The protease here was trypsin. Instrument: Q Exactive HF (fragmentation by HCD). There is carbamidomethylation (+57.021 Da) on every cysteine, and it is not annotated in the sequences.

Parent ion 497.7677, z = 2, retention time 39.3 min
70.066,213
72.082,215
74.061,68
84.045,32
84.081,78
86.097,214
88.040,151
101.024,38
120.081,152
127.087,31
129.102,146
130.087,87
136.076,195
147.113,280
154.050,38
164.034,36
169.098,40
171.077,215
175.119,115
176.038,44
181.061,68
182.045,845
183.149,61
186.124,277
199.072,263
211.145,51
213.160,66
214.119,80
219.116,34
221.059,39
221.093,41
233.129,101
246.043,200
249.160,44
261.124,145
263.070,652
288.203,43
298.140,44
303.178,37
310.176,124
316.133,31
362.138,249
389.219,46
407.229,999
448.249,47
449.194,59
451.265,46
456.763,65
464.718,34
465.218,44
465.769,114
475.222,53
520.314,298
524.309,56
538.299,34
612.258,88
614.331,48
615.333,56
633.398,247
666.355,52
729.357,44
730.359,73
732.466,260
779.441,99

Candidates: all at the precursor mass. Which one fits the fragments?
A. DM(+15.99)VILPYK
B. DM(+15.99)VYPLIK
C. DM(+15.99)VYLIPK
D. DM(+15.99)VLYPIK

A fits best.

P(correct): 0.99
Peak labels: y1+ 147.113 | y2+ 310.176 | y3+ 407.229 | y4+ 520.314 | y5+ 633.398 | y6+ 732.466 | b2+ 263.070 | b3+ 362.138 | b4+ 475.222 | y1-H2O+ 129.102 | y1-NH3+ 130.087 | y3-H2O+ 389.219 | b2-CH4SO+ 199.072 | b3-CH4SO+ 298.140 | b5-CH4SO+ 524.309 | a1+ 88.040 | parent-CH4SO++ 465.769 | int(LP-CO) 183.149 | int(LP) 211.145 | int(VI) 213.160 | int(PY-CO) 233.129 | int(PY) 261.124 | imm P 70.066 | imm V 72.082 | imm K-NH3 84.081 | imm L/I 86.097 | imm Y 136.076